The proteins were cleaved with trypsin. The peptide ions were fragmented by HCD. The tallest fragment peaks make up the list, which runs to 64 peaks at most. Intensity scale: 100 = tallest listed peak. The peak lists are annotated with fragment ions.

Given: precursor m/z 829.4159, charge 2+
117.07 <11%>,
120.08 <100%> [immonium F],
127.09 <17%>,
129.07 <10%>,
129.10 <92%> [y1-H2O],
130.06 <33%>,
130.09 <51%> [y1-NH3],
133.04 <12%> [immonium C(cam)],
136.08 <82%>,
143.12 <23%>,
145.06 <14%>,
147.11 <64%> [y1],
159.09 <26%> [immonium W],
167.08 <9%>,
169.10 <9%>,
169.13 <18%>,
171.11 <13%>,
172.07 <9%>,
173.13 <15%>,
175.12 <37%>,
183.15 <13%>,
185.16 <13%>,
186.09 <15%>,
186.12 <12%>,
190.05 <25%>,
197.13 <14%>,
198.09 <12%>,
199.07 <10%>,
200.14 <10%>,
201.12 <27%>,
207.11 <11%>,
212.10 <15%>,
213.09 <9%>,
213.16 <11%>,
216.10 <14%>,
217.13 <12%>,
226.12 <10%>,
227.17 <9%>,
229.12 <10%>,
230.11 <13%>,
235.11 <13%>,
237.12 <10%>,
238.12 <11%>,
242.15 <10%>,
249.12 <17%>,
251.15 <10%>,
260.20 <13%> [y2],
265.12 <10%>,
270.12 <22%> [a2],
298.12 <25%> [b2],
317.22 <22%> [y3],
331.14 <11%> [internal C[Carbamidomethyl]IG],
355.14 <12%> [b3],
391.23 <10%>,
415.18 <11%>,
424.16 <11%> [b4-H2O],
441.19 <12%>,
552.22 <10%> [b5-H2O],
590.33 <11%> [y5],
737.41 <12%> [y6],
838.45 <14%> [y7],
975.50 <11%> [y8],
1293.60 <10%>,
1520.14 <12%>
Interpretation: [Gln->pyro-Glu]-QWGSQLHTFC[Carbamidomethyl]IGLK, fairly confident, 90%
Calculated mass: 1656.8082 Da | Precursor error: +5.4 ppm | Bonds covered: 9 of 13 | Stretches of unproven order: Q1-W2, S4-L6, C10-I11